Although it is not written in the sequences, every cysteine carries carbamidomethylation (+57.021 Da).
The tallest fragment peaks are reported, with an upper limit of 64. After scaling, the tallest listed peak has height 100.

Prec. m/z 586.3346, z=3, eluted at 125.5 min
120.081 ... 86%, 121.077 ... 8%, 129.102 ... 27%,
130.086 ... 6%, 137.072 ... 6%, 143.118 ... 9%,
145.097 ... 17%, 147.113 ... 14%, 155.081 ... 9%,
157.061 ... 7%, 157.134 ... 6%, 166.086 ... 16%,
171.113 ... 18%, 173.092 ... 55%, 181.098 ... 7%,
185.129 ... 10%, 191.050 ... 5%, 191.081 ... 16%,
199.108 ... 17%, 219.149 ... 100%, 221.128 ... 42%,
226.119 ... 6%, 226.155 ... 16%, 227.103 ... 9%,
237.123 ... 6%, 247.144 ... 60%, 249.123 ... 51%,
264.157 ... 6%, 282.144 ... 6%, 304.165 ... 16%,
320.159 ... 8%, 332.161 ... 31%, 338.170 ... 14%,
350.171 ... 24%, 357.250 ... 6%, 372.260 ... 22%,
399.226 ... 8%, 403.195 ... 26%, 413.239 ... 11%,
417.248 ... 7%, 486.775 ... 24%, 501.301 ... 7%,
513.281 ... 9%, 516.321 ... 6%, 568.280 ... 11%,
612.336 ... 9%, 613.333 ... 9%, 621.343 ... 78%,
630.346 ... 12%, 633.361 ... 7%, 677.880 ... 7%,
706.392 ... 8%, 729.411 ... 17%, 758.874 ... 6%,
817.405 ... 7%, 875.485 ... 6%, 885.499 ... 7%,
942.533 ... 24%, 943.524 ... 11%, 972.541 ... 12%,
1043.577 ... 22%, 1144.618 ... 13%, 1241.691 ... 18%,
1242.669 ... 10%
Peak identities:
imm F 120.081
y1-18 129.102
y1-17 130.086
internal GL-28 143.118
y1 147.113
internal GL 171.113
internal PT-18 181.098
internal PT 199.108
a2 219.149
internal PK 226.155
internal EP 227.103
b2 247.144
internal FVG 304.165
y3 372.260
internal LPTT 413.239
internal FVGL 417.248
y4 501.301
y10-18^2 513.281
b5 516.321
y5-18 612.336
y12^2 621.343
y5 630.346
y13^2 677.880
y14^2 706.392
y6 729.411
y8 885.499
y9 942.533
y10 1043.577
y11 1144.618
y12 1241.691
Peptide call: VFVGLPTTGGVVEEPKK (99%)
Elemental formula: C81H133N19O24
Mass error: +2.8 ppm
Matched intensity: 57%
Bonds covered: 13 of 16
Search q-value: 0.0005
Apparently also in the isolation window: SNPEIFEPLK, 2+, precursor 587.31. Ions: y3 357.250, y5 633.361, y7 875.485, y8 972.541

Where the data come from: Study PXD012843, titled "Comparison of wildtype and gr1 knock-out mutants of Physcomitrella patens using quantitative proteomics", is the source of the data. Sample organism: Physcomitrium patens. The sample: material: protonema; treatment: low light; mixed genotypes: wild type background (plastid roGFP2 sensor line) and gr1 knockout. For digestion, trypsin was used. Acquired on Q Exactive with HCD.